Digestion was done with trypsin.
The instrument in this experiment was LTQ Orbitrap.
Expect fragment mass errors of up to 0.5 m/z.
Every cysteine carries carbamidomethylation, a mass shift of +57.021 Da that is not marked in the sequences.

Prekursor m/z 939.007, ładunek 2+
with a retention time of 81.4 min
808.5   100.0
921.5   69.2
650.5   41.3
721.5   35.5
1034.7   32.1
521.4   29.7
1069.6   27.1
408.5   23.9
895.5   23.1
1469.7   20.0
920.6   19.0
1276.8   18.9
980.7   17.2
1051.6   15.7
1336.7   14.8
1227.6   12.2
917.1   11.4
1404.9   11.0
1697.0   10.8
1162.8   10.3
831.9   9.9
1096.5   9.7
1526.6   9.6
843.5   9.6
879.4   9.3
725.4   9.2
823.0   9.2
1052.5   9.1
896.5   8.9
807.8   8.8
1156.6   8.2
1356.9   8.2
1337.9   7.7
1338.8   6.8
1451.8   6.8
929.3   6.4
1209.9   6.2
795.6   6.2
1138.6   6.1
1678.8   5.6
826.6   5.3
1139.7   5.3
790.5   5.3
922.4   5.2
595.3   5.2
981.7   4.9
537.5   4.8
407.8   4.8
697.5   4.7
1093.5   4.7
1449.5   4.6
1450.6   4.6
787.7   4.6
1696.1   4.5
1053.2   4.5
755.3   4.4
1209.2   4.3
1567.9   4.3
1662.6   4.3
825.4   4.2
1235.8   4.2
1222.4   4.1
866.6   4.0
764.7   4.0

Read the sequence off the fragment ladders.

At charge 2+, a precursor m/z of 939.007 gives a neutral mass of 1875.999 Da.

Beginning at water plus a proton (19.018), read the y ions from the C-terminus:
y? 408.5: +389.5 = unidentified residues
y? 521.4: +112.9 = L/I
y? 650.5: +129.1 = E
y? 721.5: +71.0 = A
y? 808.5: +87.0 = S
y? 921.5: +113.0 = L/I
y? 1034.7: +113.2 = L/I
y? 1162.8: +128.1 = K/Q
y? 1276.8: +114.0 = N
y? 1404.9: +128.1 = K/Q
The gap from the last y ion to the whole peptide (MH+) is 472.1, which corresponds to unidentified residues

b ions: N-terminus first, starting mass one proton (1.007):
b? 843.5: +842.5 = unidentified residues
b? 1069.6: +226.1 = possibly E + P, or L/I + L/I
b? 1156.6: +87.0 = S
b? 1227.6: +71.0 = A
b? 1356.9: +129.3 = E
b? 1469.7: +112.8 = L/I
b? 1526.6: +56.9 = G
b? 1697.0: +170.4 = possibly A + V, or G + L/I
Interval from the last b ion to the full peptide (MH+ less H2O): 162.0 = unidentified residues

From these steps alone: (472.1 Da)(K/Q)N(K/Q)LLSAELG(170.4 Da)(162.0 Da). Any L could be I.

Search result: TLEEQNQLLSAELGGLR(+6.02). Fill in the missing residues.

TLEE accounts for the 472.1 gap (calc. 472.217).
GL accounts for the 170.4 gap (calc. 170.106).
R(+6.02) accounts for the 162.0 gap (calc. 162.121).
Whole peptide: calculated 1876.000 Da, measured 1875.999.

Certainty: 99%
What each peak is: 808.5 (y8), 921.5 (y9), 650.5 (y6), 721.5 (y7), 1034.7 (y10), 521.4 (y5), 1069.6 (b9), 408.5 (y4), 1469.7 (b13), 1276.8 (y12), 1051.6 (b9-H2O), 1227.6 (b11), 1404.9 (y13), 1697.0 (b16), 1162.8 (y11), 831.9 (y15++), 1526.6 (b14), 843.5 (b7), 823.0 (y15-H2O++), 1052.5 (b9-H2O isotope), 1156.6 (b10), 1356.9 (b12), 1451.8 (b13-H2O), 1138.6 (b10-H2O), 1678.8 (b16-H2O), 826.6 (b7-NH3), 790.5 (y8-H2O), 922.4 (y9 isotope), 697.5 (b6-H2O), 825.4 (b7-H2O)